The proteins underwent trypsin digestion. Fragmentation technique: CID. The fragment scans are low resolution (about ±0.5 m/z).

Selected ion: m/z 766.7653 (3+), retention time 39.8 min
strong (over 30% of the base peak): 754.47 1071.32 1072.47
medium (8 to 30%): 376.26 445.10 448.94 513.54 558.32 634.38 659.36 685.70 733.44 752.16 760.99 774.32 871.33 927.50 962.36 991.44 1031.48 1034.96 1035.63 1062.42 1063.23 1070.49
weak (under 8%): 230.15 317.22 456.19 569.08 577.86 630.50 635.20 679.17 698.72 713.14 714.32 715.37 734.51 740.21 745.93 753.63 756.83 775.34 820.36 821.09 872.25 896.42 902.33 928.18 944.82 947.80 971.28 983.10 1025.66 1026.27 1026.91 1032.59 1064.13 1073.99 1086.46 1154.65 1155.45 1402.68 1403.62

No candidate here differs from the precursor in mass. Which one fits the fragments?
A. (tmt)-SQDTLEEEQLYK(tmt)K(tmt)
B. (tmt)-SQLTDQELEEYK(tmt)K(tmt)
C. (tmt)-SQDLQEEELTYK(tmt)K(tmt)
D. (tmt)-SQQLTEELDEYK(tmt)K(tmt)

It's B: (tmt)-SQLTDQELEEYK(tmt)K(tmt). Series b and y, matched ions: 15 for A, 23 for B, 10 for C and 13 for D.

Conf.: very strong, 99%
What each peak is: 376.26 [y1]; 733.44 [y2]; 896.42 [y3]; 448.94 [y3 2+]; 1025.66 [y4]; 513.54 [y4 2+]; 1154.65 [y5]; 577.86 [y5 2+]; 634.38 [y6 2+]; 820.36 [y9 2+]; 871.33 [y10 2+]; 927.50 [y11 2+]; 991.44 [y12 2+]; 317.22 [b1]; 445.10 [b2]; 558.32 [b3]; 659.36 [b4]; 902.33 [b6]; 1031.48 [b7]; 1402.68 [b10]; 962.36 [b12 2+]; 774.32 [b5 or b11-H2O 2+]; 760.99 [parent-H2O 3+]; 1032.59 [b7 isotope]; 1403.62 [b10 isotope]